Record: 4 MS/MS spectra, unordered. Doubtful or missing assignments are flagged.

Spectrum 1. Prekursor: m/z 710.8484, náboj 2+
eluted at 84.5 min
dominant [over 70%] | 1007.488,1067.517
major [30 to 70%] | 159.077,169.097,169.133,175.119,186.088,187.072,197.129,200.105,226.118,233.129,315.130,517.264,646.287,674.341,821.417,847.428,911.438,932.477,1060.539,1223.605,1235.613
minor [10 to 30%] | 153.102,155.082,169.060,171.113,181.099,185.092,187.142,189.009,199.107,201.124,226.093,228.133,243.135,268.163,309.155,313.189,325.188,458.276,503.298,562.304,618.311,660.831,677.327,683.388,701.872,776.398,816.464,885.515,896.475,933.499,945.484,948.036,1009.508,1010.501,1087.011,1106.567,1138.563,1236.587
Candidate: no confident match

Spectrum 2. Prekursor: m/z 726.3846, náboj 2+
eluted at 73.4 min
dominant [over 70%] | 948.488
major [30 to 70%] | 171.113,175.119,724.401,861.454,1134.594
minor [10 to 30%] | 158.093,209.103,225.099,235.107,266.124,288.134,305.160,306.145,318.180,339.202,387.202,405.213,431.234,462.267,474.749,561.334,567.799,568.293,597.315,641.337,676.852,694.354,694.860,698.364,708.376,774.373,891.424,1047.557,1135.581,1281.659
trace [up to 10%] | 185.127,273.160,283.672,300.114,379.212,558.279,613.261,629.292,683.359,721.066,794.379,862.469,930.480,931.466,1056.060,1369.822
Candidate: VAFSVSHYVSTVR, probability 99%
Error: -1.5 ppm | Share of listed intensity explained: 74% | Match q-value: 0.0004 | Organism: Cupriavidus metallidurans
Peak assignments: y1 at 175.12 | y4 at 462.27 | y5 at 561.33 | y6 at 724.40 | y7 at 861.45 | y7(2+) at 431.23 | y8 at 948.49 | y8(2+) at 474.75 | y9 at 1047.56 | y10 at 1134.59 | y10(2+) at 567.80 | y11 at 1281.66 | y11(2+) at 641.34 | y12(2+) at 676.85 | b2 at 171.11 | b3 at 318.18 | b4 at 405.21 | b8 at 891.42 | y1-NH3 at 158.09 | y8-H2O at 930.48 | y8-NH3 at 931.47 | b4-H2O at 387.20 | int. SH at 225.10 | int. FS at 235.11 | int. AFS-H2O at 288.13 | int. AFS at 306.15

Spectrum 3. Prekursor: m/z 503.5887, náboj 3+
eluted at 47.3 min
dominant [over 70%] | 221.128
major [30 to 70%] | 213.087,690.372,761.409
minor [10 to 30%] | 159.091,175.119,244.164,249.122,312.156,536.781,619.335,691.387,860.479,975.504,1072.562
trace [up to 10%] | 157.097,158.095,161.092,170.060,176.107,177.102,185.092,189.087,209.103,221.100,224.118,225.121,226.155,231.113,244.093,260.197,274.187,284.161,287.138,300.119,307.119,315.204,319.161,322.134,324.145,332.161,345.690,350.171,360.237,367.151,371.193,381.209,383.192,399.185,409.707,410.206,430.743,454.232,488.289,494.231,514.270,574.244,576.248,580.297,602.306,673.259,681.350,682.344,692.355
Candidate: TFTSPDVAAMQK(cam)R, probability 90%
Error: -0.7 ppm | Share of listed intensity explained: 72% | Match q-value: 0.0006 | Organism: Cupriavidus metallidurans
Peak assignments: y1 at 175.12 | y2 at 360.24 | y3 at 488.29 | y4 at 619.34 | y5 at 690.37 | y5(2+) at 345.69 | y6 at 761.41 | y6(2+) at 381.21 | y7 at 860.48 | y7(2+) at 430.74 | y8 at 975.50 | y9 at 1072.56 | y9(2+) at 536.78 | y10(2+) at 580.30 | b2 at 249.12 | b3 at 350.17 | y1-NH3 at 158.10 | y4-NH3 at 602.31 | b2-H2O at 231.11 | b3-H2O at 332.16 | a2 at 221.13 | int. SP-CO at 157.10 | int. TS-CO at 161.09 | int. SP at 185.09 | int. TS at 189.09 | int. PD at 213.09 | int. SPD at 300.12 | int. PDV at 312.16 | int. PDVA at 383.19 | int. SPDV at 399.19 | int. PDVAA at 454.23

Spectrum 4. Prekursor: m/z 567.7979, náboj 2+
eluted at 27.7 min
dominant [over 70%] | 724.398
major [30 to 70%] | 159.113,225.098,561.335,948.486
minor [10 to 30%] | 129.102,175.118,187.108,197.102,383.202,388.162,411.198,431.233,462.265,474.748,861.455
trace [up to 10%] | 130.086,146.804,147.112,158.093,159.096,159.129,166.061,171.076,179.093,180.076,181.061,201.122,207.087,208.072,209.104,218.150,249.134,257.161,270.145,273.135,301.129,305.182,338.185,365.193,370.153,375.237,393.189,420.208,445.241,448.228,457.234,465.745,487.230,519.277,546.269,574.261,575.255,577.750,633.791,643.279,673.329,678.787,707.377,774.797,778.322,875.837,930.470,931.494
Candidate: SVSHYVSTVR, probability 99%
Error: -1.5 ppm | Share of listed intensity explained: 82% | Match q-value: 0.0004 | Organism: Cupriavidus metallidurans
Peak assignments: y1 at 175.12 | y3 at 375.24 | y4 at 462.27 | y5 at 561.34 | y6 at 724.40 | y7 at 861.46 | y7(2+) at 431.23 | y8 at 948.49 | y8(2+) at 474.75 | b2 at 187.11 | b4 at 411.20 | b5 at 574.26 | b6 at 673.33 | y1-NH3 at 158.09 | y2-NH3 at 257.16 | y4-NH3 at 445.24 | y6-NH3 at 707.38 | y8-H2O at 930.47 | y8-H2O(2+) at 465.75 | b4-H2O at 393.19 | a2 at 159.11 | a4 at 383.20 | a5 at 546.27 | int. SH-CO at 197.10 | int. TV at 201.12 | int. SH-H2O at 207.09 | int. SH at 225.10 | int. HY-CO at 273.14 | int. HY at 301.13 | int. SHY-H2O at 370.15 | int. SHY at 388.16 | int. VSHY at 487.23

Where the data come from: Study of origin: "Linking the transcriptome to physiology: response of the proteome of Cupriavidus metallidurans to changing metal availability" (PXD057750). The specimen is from Cupriavidus metallidurans CH34. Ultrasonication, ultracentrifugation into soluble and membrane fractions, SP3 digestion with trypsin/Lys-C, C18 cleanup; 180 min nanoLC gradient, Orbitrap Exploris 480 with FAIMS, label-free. The sample: medium: Tris-buffered mineral salt medium with sodium gluconate. Proteolysis: trypsin. Fragmentation by HCD; spectra measured on Orbitrap Exploris 480.